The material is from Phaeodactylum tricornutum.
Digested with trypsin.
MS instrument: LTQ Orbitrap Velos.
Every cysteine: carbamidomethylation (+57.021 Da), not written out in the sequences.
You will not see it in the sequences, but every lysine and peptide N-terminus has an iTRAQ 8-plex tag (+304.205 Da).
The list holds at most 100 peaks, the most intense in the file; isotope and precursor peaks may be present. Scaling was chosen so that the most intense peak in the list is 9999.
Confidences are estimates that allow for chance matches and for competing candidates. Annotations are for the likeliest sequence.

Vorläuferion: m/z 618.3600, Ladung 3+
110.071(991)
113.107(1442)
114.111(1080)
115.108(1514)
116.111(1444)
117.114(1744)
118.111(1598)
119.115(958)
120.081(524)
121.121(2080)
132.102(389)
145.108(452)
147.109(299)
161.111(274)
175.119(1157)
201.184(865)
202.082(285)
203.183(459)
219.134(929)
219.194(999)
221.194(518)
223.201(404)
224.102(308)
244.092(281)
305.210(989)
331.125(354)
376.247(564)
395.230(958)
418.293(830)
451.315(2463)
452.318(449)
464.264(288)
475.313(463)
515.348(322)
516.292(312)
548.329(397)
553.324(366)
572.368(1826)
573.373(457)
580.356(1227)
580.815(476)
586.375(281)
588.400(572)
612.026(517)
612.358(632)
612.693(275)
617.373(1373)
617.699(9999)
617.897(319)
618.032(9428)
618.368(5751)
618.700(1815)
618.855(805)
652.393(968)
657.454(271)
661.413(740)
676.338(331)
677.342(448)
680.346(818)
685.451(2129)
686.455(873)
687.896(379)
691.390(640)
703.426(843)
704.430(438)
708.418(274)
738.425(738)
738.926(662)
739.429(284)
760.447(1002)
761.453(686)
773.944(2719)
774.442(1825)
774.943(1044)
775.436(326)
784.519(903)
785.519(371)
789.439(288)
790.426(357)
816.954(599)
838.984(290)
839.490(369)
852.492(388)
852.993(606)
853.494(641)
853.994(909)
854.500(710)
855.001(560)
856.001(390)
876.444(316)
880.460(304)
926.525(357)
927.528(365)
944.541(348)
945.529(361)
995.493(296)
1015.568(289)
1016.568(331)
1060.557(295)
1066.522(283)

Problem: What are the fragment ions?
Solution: 451.315 y1 +K | 580.356 y2 +E | 553.324 b2 +TF | 652.393 b3 +V | 395.230 b4++ +H | 516.292 b6++ +LE | 580.815 b7++ +E | 110.071 imm H | 305.210 whole tag | 113.107 reporter | 114.111 reporter | 115.108 reporter | 116.111 reporter | 117.114 reporter | 118.111 reporter | 119.115 reporter | 121.121 reporter | 452.318 y1 M+1

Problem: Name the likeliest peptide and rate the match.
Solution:
  TFVHLEELEK - 0.99